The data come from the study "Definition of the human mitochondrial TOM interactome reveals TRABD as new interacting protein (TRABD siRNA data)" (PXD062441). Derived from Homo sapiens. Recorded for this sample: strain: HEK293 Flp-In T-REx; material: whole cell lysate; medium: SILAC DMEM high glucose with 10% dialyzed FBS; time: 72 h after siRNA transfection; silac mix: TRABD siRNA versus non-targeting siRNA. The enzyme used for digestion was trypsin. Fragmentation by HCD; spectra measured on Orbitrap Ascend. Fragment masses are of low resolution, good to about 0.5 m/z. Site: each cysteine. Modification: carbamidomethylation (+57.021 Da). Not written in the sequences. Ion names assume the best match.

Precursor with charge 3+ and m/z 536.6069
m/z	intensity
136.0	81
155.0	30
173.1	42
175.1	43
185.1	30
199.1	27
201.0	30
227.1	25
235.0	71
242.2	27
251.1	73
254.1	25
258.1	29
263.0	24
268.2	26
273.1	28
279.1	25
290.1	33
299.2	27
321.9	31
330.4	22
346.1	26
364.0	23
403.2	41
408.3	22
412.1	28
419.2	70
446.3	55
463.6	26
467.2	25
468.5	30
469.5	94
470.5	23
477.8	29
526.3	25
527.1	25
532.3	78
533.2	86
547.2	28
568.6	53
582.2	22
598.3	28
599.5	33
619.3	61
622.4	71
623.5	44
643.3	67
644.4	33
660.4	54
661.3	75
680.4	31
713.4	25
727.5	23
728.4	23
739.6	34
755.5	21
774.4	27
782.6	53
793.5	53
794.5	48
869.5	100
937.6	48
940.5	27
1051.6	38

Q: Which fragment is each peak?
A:
immonium Y	136.0
y1	185.1
a2	235.0
b2	263.0
y3	419.2
y4	532.3
a5	598.3
y5	619.3
b6	739.6
y6	782.6
y7	869.5

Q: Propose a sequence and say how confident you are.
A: YVFTDISYSIPHR(+10.01)
Match probability: 99%

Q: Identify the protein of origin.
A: Small ribosomal subunit protein mS22 (MRPS22, P82650), residues 156 to 168.

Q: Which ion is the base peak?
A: Peak at m/z 869.5, assigned y7: the last 7 residues (SYSIPHR), charge 1+.

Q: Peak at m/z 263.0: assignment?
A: Identity of m/z 263.0: b2 - the first 2 residues (YV), charge 1+.

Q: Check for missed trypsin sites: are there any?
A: No missed cleavages.